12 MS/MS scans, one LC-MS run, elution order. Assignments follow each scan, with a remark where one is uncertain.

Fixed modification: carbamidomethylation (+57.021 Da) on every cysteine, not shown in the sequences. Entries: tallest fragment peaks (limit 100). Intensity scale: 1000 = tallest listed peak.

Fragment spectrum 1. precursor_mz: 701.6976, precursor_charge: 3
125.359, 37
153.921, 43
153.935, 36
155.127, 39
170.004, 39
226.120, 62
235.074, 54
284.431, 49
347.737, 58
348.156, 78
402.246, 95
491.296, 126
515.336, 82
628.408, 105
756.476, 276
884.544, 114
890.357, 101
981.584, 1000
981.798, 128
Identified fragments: 226.120 [internal-PQ] | 235.074 [b2+] | 348.156 [b3+] | 402.246 [y3+] | 491.296 [y8++] | 515.336 [y4+] | 628.408 [y5+] | 756.476 [y6+] | 884.544 [y7+] | 890.357 [b8-H2O+] | 981.584 [y8+]
Putative peptide: M(+15.99)SIQDTESITPQQLINIR (90%)
Mass error: +1.5 ppm | Matched intensity: 83% | Protein's organism: Staphylococcus aureus

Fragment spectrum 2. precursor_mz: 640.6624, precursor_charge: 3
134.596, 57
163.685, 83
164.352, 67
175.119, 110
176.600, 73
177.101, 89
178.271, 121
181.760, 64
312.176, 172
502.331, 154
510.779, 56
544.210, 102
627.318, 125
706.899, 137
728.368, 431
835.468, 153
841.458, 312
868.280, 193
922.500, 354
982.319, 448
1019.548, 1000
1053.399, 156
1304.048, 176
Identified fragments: 175.119 [y1+] | 502.331 [y4+] | 835.468 [y7+] | 922.500 [y8+] | 1019.548 [y9+]
Putative peptide: SDDQTLLGAPSGFEITIR (90%)
Mass error: +0.9 ppm | Matched intensity: 38% | Protein's organism: Staphylococcus aureus | Peptide ends: one end was not made by the enzyme

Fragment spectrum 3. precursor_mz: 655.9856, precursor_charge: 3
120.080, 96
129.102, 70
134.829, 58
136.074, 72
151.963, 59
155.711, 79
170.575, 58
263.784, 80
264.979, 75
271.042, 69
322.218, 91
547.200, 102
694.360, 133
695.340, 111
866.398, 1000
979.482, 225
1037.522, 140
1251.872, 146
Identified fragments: 136.074 [immonium Y] | 547.200 [b5+] | 694.360 [y5+] | 866.398 [y7+] | 979.482 [y8+]
Putative peptide: SSDQEIVDLLGDNEYLR (90%)
Mass error: +1.1 ppm | Matched intensity: 58% | Protein's organism: Staphylococcus aureus | Peptide ends: one end was not made by the enzyme

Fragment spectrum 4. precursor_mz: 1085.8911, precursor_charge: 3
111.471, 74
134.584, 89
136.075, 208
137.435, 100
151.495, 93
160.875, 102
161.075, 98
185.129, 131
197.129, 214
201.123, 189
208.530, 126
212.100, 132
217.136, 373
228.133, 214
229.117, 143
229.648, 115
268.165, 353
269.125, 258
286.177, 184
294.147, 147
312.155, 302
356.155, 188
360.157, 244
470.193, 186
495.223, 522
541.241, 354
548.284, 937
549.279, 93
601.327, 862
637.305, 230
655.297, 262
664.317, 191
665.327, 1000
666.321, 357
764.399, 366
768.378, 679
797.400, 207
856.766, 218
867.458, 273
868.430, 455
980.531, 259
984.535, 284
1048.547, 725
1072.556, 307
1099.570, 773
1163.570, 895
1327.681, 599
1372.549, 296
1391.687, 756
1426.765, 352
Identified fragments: 268.165 [b3-H2O+] | 269.125 [internal-NPG] | 286.177 [b3+] | 294.147 [y2+] | 356.155 [internal-PGNS] | 495.223 [y4+] | 601.327 [y6-CH4SO+] | 665.327 [y6+] | 764.399 [y7+] | 797.400 [b8-NH3+] | 867.458 [b9-H2O+] | 868.430 [b9-NH3+] | 980.531 [b10-H2O+] | 1048.547 [y10+] | 1099.570 [y11-CH4SO+] | 1163.570 [y11+] | 1327.681 [y13-CH4SO+] | 1391.687 [y13+]
Putative peptide: VSVLQTDAAINPGNSGGALVDIN(+0.98)GNLVGINSM(+15.99)K (90%)
Mass error: +1.9 ppm | Matched intensity: 53%

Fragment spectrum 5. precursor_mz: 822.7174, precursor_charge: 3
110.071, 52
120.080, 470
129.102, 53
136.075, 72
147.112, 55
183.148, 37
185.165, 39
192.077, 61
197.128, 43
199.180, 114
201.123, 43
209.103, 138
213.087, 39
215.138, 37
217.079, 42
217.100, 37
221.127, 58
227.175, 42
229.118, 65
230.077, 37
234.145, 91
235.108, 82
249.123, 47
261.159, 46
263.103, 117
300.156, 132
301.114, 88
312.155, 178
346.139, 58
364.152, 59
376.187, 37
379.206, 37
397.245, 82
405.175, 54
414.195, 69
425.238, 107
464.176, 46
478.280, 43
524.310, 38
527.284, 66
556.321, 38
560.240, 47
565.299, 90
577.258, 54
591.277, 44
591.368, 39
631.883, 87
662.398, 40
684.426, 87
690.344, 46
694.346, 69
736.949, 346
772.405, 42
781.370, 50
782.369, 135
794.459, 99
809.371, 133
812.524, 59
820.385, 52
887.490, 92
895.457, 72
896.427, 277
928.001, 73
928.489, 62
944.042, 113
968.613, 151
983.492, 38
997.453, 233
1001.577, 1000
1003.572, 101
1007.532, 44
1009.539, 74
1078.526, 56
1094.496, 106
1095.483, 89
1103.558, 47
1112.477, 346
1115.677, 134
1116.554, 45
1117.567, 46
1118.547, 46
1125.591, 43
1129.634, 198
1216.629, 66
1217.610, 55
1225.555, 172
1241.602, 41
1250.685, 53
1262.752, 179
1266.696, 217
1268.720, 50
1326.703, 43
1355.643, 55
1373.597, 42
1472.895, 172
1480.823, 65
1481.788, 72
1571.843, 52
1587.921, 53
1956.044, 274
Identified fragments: 120.080 [immonium F] | 129.102 [y1-H2O+] | 136.075 [immonium Y] | 147.112 [y1+] | 199.180 [a2+] | 227.175 [b2+] | 234.145 [y2+] | 301.114 [internal-DNA] | 376.187 [internal-FLD] | 405.175 [internal-FEQ] | 464.176 [internal-DNAY] | 527.284 [b5+] | 565.299 [y4+] | 690.344 [b6+] | 694.346 [y5+] | 809.371 [y6+] | 820.385 [b7-NH3+] | 997.453 [y8+] | 1094.496 [b9+] | 1112.477 [y9+] | 1225.555 [y10+] | 1241.602 [b10+]
Putative peptide: IIDNAYFEQFLDTSDEW(+31.99)ISK (85%)
Mass error: +1.2 ppm | Matched intensity: 26% | Protein's organism: Staphylococcus aureus

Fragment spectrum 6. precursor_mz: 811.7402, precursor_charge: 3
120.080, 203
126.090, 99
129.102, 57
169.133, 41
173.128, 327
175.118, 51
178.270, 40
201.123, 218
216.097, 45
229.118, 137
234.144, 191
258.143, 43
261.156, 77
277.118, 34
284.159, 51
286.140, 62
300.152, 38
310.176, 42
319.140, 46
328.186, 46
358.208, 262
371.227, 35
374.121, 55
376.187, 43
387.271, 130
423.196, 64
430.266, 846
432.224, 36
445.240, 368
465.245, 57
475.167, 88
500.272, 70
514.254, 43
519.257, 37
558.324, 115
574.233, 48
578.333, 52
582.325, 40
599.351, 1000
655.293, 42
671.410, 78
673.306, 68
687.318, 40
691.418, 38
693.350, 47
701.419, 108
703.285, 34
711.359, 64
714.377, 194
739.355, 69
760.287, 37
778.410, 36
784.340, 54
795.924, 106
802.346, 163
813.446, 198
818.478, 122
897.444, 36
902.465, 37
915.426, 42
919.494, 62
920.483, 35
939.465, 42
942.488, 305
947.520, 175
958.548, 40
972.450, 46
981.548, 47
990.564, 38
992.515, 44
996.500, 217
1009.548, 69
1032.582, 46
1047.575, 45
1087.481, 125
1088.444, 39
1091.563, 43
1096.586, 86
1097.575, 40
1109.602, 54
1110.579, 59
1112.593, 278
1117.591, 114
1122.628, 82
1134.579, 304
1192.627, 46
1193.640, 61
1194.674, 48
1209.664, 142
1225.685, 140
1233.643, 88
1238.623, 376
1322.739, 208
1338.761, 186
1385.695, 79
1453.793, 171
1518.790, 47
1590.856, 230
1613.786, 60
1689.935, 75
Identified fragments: 129.102 [y1-H2O+] | 201.123 [a2+] | 229.118 [b2+] | 234.144 [y2+] | 284.159 [internal-PVS] | 286.140 [internal-IGD] | 300.152 [internal-EIG] | 310.176 [b3-H2O+] | 328.186 [b3+] | 374.121 [internal-DEE] | 430.266 [y4+] | 475.167 [internal-TDEE] | 655.293 [b6-H2O+] | 673.306 [b6+] | 701.419 [y7+] | 784.340 [b7-H2O+] | 802.346 [b7+] | 902.465 [y8-NH3+] | 915.426 [b8+] | 919.494 [y8+] | 972.450 [b9+] | 1087.481 [b10+] | 1134.579 [y10+] | 1233.643 [y11+] | 1518.790 [y14+]
Putative peptide: EVVTDEEIGDIVSQW(+31.99)TGIPVSK (90%)
Mass error: +1.2 ppm | Matched intensity: 27% | Protein's organism: Staphylococcus aureus

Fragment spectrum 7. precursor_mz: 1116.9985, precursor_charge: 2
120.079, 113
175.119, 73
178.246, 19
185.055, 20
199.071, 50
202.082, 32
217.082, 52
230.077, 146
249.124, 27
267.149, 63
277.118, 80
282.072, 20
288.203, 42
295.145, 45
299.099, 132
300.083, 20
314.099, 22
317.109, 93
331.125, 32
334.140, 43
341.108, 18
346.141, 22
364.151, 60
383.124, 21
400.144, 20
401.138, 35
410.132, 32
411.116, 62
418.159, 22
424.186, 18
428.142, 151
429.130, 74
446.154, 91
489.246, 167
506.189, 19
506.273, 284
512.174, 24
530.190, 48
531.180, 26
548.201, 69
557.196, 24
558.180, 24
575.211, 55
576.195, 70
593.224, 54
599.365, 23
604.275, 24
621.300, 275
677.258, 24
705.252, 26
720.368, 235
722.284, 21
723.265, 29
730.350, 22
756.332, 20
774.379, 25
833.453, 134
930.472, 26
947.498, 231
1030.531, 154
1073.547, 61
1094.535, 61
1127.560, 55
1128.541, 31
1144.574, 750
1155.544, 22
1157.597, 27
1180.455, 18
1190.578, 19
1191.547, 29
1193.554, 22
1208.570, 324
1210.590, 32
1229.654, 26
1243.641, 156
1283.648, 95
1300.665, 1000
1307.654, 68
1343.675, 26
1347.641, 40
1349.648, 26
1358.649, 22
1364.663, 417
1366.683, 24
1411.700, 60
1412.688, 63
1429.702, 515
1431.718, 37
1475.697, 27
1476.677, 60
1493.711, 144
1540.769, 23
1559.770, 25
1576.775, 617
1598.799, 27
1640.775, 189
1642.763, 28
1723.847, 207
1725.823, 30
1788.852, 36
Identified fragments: 120.079 [immonium F] | 175.119 [y1+] | 199.071 [internal-SE-H2O] | 202.082 [a2+] | 217.082 [internal-SE] | 230.077 [b2+] | 249.124 [internal-EF-CO] | 267.149 [internal-FF-CO] | 277.118 [internal-EF] | 288.203 [y2+] | 295.145 [internal-FF] | 299.099 [b3-H2O+] | 300.083 [b3-NH3+] | 317.109 [b3+] | 331.125 [internal-NSE] | 334.140 [internal-FEG] | 346.141 [internal-SEF-H2O] | 364.151 [internal-SEF] | 418.159 [a4+] | 424.186 [internal-EFF] | 428.142 [b4-H2O+] | 429.130 [b4-NH3+] | 446.154 [b4+] | 489.246 [y3-NH3+] | 506.273 [y3+] | 575.211 [b5-H2O+] | 576.195 [b5-NH3+] | 593.224 [b5+] | 604.275 [y4-NH3+] | 621.300 [y4+] | 720.368 [y5+] | 722.284 [b6-H2O+] | 723.265 [b6-NH3+] | 833.453 [y6+] | 930.472 [y7-NH3+] | 947.498 [y7+] | 1030.531 [y8-CH4SO+] | 1094.535 [y8+] | 1144.574 [y9-CH4SO+] | 1191.547 [y9-NH3+] | 1208.570 [y9+] | 1243.641 [y10-CH4SO+] | 1300.665 [y11-CH4SO+] | 1307.654 [y10+] | 1347.641 [y11-NH3+] | 1364.663 [y11+] | 1429.702 [y12-CH4SO+] | 1475.697 [y12-H2O+] | 1476.677 [y12-NH3+] | 1493.711 [y12+] | 1576.775 [y13-CH4SO+] | 1640.775 [y13+] | 1723.847 [y14-CH4SO+]
Putative peptide: DNSEFFEGVNM(+15.99)NLVDW(+31.99)LR (90%)
Mass error: +1.4 ppm | Matched intensity: 84%

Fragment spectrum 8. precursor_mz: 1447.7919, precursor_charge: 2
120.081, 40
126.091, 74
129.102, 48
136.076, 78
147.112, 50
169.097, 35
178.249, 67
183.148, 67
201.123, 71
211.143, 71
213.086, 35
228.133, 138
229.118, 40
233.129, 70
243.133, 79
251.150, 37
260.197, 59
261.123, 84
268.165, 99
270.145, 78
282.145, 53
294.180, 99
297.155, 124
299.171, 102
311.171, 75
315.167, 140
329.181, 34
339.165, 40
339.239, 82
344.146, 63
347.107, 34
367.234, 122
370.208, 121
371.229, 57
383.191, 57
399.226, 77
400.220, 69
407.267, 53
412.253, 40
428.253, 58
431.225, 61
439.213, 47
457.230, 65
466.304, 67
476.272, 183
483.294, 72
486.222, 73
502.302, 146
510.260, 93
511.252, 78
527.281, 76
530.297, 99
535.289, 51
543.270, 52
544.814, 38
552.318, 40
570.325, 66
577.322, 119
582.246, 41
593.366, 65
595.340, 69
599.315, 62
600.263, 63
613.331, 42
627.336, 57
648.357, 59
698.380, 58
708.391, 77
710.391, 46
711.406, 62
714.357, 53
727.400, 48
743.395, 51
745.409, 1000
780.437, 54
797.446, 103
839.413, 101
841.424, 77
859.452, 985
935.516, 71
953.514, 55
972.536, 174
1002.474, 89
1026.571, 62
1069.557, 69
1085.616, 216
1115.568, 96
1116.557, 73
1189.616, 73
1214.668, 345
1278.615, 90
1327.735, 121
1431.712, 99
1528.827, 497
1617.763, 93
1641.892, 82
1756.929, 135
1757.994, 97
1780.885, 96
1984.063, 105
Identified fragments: nothing assigned
Putative peptide: unknown

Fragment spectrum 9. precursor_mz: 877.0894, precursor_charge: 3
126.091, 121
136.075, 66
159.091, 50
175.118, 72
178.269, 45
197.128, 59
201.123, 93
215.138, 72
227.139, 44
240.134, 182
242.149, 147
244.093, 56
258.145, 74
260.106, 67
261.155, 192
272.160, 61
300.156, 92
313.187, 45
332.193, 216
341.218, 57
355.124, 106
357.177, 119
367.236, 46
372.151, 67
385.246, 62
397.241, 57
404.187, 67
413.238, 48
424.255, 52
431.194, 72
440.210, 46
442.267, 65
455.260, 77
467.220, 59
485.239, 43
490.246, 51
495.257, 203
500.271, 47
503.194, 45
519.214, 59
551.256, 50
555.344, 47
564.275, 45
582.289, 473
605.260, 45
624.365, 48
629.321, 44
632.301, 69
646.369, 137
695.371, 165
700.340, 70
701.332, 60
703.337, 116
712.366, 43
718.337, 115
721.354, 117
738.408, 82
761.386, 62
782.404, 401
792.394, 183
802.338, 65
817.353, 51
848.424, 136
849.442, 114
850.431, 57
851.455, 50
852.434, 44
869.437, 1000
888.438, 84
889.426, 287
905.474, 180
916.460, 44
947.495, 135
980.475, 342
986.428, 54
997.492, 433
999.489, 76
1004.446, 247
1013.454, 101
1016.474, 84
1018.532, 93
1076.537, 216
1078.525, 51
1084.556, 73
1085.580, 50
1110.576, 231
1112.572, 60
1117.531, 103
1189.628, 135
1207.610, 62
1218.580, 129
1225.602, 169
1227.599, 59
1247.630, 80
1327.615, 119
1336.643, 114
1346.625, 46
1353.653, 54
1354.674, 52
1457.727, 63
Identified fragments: 126.091 [immonium K(ac)-NH3] | 136.075 [immonium Y] | 197.128 [internal-TL-H2O] | 201.123 [internal-SL] | 215.138 [internal-TL] | 240.134 [b3-H2O+] | 242.149 [internal-LQ] | 244.093 [internal-QD] | 258.145 [b3+] | 260.106 [internal-MQ] | 261.155 [y3+] | 272.160 [internal-K(+42.01)E-CO] | 300.156 [internal-K(+42.01)E] | 332.193 [y4+] | 357.177 [internal-QDL] | 367.236 [internal-TLK(+42.01)-H2O] | 372.151 [internal-QQD] | 385.246 [internal-TLK(+42.01)] | 413.238 [internal-LK(+42.01)E] | 431.194 [internal-K(+42.01)EM] | 490.246 [y10-H2O++] | 495.257 [y5+] | 500.271 [internal-DTLK(+42.01)] | 503.194 [internal-MQQD] | 564.275 [y6-H2O+] | 582.289 [y6+] | 605.260 [b6+] | 695.371 [y7+] | 700.340 [b7-H2O+] | 718.337 [b7+] | 782.404 [y8+] | 869.437 [y9+] | 888.438 [b8+] | 980.475 [y10-NH3+] | 997.492 [y10+] | 999.489 [b9-H2O+] | 1110.576 [y11+] | 1225.602 [y12+] | 1336.643 [y13-NH3+] | 1353.653 [y13+]
Putative peptide: GSLMDTLK(+42.01)EMQQDLQSSISYAGGK (90%)
Mass error: +2.0 ppm | Matched intensity: 55% | Protein's organism: Staphylococcus aureus

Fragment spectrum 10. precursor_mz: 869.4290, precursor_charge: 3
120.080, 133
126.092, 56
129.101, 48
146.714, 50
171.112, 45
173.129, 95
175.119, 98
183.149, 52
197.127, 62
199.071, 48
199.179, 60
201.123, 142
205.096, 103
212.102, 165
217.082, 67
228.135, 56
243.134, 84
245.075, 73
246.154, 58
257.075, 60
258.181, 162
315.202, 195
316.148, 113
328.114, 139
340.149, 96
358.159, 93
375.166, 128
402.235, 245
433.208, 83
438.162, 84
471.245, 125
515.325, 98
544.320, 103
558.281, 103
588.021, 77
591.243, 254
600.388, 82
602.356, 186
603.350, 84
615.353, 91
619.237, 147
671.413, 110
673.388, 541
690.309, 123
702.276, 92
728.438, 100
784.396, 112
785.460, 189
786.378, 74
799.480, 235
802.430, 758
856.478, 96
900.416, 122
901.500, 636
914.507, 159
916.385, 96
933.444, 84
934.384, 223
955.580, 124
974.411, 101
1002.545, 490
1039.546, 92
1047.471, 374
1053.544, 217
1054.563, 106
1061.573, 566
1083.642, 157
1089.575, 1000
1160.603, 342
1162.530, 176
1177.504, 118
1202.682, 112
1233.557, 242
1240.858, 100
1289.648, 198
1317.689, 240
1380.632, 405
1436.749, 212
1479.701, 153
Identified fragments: nothing assigned
Putative peptide: no confident match

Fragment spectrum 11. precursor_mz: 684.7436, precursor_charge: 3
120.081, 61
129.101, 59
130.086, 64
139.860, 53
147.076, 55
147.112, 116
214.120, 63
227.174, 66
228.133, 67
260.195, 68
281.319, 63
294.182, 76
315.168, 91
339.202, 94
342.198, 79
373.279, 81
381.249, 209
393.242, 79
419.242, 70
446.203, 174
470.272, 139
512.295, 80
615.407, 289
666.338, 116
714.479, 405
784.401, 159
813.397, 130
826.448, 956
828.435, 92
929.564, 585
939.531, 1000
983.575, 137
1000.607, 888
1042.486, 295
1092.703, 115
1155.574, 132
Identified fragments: 129.101 [y1-H2O+] | 130.086 [y1-NH3+] | 147.112 [y1+] | 227.174 [internal-LL] | 228.133 [internal-LN] | 260.195 [y2+] | 315.168 [internal-SLN] | 373.279 [y3+] | 470.272 [b8++] | 512.295 [b4+] | 615.407 [y5+] | 714.479 [y6+] | 826.448 [b7+] | 929.564 [y8+] | 939.531 [b8+] | 983.575 [y9-NH3+] | 1000.607 [y9+]
Putative peptide: (+42.01)-MPIKSLNLLASQVLEIIK (50%); alternatively MPIK(+42.01)SLNLLASQVLEIIK (35%)
Localization is not certain.

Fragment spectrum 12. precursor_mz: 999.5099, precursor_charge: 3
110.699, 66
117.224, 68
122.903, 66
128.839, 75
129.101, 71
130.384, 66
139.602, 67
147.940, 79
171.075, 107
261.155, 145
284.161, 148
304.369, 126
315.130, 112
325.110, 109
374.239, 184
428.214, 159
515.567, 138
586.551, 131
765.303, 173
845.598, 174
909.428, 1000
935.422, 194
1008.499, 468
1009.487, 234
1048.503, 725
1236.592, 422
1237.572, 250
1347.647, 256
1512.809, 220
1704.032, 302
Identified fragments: 129.101 [y1-H2O+] | 171.075 [b2-H2O+] | 261.155 [y2+] | 284.161 [b3-H2O+] | 315.130 [internal-AQD] | 374.239 [y3+] | 428.214 [internal-LAQD] | 909.428 [y8+] | 1008.499 [y9+] | 1347.647 [y12-NH3+]
Putative peptide: STLPMFGTCAGLIVLAQDIVGEEGYLNK (60%)

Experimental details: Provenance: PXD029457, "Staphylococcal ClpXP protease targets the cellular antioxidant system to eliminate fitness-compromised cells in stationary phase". Source organism: Staphylococcus aureus. The study asks how Staphylococcus aureus maintains population fitness in stationary phase after growth with excess glucose, proposing that acetate-induced protein damage triggers ClpXP-dependent cell death by degrading antioxidant capacity. Proteomes of a clpP mutant and wild type were compared in stationary phase, with three biological replicates per group. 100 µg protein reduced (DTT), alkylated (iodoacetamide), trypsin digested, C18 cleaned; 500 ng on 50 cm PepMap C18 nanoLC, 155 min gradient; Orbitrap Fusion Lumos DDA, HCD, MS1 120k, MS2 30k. Peptides were produced with trypsin as the protease. Run on Orbitrap Fusion Lumos.